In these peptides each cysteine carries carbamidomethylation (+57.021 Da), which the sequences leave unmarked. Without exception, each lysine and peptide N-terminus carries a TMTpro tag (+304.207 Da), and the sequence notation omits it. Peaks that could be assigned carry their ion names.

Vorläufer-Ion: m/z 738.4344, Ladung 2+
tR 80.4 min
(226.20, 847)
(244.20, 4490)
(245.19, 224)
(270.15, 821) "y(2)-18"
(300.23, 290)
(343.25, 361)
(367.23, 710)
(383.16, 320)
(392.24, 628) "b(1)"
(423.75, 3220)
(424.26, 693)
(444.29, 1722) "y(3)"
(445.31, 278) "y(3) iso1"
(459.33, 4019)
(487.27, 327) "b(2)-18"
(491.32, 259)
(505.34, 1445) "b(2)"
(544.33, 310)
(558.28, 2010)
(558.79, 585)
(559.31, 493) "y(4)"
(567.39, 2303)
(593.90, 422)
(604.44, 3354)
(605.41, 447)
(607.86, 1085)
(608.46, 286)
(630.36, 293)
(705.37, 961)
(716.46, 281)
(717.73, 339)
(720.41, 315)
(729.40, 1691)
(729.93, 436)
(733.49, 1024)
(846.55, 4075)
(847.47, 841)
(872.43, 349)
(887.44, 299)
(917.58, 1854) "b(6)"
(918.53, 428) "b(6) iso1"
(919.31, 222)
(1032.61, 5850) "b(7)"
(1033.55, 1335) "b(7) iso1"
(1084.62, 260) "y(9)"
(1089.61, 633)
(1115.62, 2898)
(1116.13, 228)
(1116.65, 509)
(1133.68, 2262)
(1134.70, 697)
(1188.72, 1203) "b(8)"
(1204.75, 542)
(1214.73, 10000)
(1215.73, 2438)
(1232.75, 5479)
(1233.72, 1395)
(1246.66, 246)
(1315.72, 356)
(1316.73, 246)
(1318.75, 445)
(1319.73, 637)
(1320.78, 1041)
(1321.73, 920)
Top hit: SINQGLDRLR, 0.90
Modifications: only the fixed ones | Mass error: +0.1 ppm | Intensity explained: 20% | Protein match: Alpha-2-macroglobulin receptor-associated protein (LRPAP1, P30533) | Species: Homo sapiens | Neutral mass: 1474.854 Da | Order taken from the database: N3-L6, L9-R10

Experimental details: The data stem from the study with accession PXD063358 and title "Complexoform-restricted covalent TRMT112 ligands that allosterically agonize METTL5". The material is from Homo sapiens. Ramos cells treated with competitors (50 µM, 3 h) then alkyne probes (10 µM, 1 h); lysate click-conjugated to biotin-azide, streptavidin-enriched, on-bead trypsin digest, TMT labelled, fractionated; C18 nanoLC, Orbitrap MS3-based TMT quantification. The sample: strain: Ramos; material: cells; extract: streptavidin enrichment of probe-labelled proteins (protein-directed ABPP); method: TMT multiplex, MS3, Orbitrap; multiplexed conditions: DMSO or competitors FWG-1A, FWG-1B, FWG-2A, FWG-2B (50 µM, 3 h) followed by alkyne probes FWG-3A, FWG-3B, FWG-4A, FWG-4B (10 µM, 1 h); fraction: 06. For digestion, trypsin was used. Spectra were acquired by CID fragmentation. Fragments were measured at unit resolution, so match them within 0.5 m/z.